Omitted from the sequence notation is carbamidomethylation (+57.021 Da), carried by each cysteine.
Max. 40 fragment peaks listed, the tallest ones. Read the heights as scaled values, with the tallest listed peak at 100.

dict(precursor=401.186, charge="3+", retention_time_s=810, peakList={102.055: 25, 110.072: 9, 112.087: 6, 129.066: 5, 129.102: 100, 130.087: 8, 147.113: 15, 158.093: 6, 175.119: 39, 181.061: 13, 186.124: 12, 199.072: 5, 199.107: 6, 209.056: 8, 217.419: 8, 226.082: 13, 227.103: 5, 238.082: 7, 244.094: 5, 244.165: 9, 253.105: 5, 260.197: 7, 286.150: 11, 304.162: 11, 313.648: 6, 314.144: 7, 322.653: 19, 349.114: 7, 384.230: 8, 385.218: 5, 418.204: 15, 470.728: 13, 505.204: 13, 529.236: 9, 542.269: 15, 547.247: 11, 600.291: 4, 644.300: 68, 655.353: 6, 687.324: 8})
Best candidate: ENEGKPENER [99%]
Molecular formula: C47H76N16O21
Monoisotopic mass: 1200.5371 Da
Explained intensity: 52%
Bond coverage: 6 of 9
Protein's organism: Homo sapiens
Observed mass: 1200.536 Da
Order not fixed by the main ion series: E1-N2, E3-K5
Explained peaks:
175.119	y1
304.162	y2
418.204	y3
547.247	y4
644.300	y5
322.653	y5++
244.094	b2
158.093	y1-NH3
286.150	y2-H2O
529.236	y4-H2O
313.648	y5-H2O++
314.144	y5-NH3++
470.728	y8-H2O++
226.082	b2-H2O
102.055	a1
186.124	int(GK)
199.107	int(PE-CO)
227.103	int(PE)
112.087	Imm-R-NH3

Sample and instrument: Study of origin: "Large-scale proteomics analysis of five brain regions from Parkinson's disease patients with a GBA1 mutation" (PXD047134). The sample was taken from Homo sapiens. Recorded for this sample: material: brain tissue; clinical group: idiopathic Parkinson's disease. Protease: trypsin. Fragment spectra were generated by HCD and measured on Q Exactive HF.